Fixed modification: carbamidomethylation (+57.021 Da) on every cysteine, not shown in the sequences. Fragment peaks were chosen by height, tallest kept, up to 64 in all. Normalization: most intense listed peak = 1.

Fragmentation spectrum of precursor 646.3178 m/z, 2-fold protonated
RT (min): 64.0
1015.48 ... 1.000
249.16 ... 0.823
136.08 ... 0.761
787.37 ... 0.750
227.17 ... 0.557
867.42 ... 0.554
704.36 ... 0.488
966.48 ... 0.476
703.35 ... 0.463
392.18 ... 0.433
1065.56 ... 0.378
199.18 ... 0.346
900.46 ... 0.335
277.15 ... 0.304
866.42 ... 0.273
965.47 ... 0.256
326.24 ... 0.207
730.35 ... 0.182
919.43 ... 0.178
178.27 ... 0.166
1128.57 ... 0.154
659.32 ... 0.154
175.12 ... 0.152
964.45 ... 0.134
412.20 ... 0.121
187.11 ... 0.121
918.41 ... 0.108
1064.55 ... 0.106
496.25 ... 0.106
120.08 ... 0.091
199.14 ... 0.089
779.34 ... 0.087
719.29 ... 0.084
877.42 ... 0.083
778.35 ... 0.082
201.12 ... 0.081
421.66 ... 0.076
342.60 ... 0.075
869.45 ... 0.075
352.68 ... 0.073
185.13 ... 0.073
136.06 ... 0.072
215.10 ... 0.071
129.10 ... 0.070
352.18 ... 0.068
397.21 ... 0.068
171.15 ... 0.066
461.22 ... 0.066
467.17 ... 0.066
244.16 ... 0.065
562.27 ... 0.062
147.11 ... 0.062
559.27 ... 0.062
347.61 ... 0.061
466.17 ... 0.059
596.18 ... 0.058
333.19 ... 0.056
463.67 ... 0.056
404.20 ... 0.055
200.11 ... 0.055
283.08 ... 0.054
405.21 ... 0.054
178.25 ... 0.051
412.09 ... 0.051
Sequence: YLDLGAYYSAR
Probability correct: 99%
Not ruled out: nothing close
Mods: none
Chemical formula: C60H86N14O18
Error: -2.6 ppm
Explained intensity: 41%
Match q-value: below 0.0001
Neutral mass: 1290.621 Da
Peaks accounted for: y9+ = 1015.48 | a2+ = 249.16 | immonium Y = 136.08 | y7+ = 787.37 | b3+ = 392.18 | y8+ = 900.46 | b2+ = 277.15 | y6+ = 730.35 | y10+ = 1128.57 | y5+ = 659.32 | y1+ = 175.12 | y4+ = 496.25

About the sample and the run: The sample comes from Mus musculus. Recorded for this sample: material: liver; time: adult; extract: 80S ribosome (monosome) proteins. The peptides come from proteins digested with trypsin. Acquired on Orbitrap Fusion Lumos with HCD.